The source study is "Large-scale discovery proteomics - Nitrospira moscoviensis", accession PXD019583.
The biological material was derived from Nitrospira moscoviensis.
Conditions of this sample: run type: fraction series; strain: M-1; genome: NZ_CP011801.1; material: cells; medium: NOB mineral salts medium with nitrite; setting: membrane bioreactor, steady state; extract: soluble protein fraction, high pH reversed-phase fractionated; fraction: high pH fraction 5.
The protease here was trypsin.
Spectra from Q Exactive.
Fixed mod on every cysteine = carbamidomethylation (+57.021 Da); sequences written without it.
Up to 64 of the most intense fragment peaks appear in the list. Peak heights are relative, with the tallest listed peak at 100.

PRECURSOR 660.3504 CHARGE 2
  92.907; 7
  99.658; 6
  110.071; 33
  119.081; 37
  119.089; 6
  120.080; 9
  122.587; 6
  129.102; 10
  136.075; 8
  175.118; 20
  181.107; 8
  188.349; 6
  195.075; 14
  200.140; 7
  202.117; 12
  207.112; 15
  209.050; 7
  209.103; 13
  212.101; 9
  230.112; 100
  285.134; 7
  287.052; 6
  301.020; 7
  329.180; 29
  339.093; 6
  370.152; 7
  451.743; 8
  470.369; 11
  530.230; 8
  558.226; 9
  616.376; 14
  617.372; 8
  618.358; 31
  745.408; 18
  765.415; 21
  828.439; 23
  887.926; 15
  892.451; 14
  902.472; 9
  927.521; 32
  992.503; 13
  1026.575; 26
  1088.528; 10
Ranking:
1) TQVVM[Oxidation]ESLLQR, 99%
Chemical formula: C55H98N16O19S
Theoretical neutral mass: 1318.6915 Da
Precursor error: -4.0 ppm
Share of listed intensity explained: 35%
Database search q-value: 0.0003
From protein: Putative RsbT co-antagonist protein rsbRA (NITMOv2_2687, A0A0K2GE18)
Residues: 183-193
Species: Nitrospira moscoviensis
Measured neutral mass: 1318.686 Da
Residues whose order the peaks leave open: T1-Q2, M5-E6, S7-Q10
Annotated peaks: y1 +R = 175.118; y5 = 616.376; y7 +M[Oxidation]E = 892.451; b2 +TQ = 230.112; b3 +V = 329.180; y8-CH4SO = 927.521; b2-H2O = 212.101; a2 = 202.117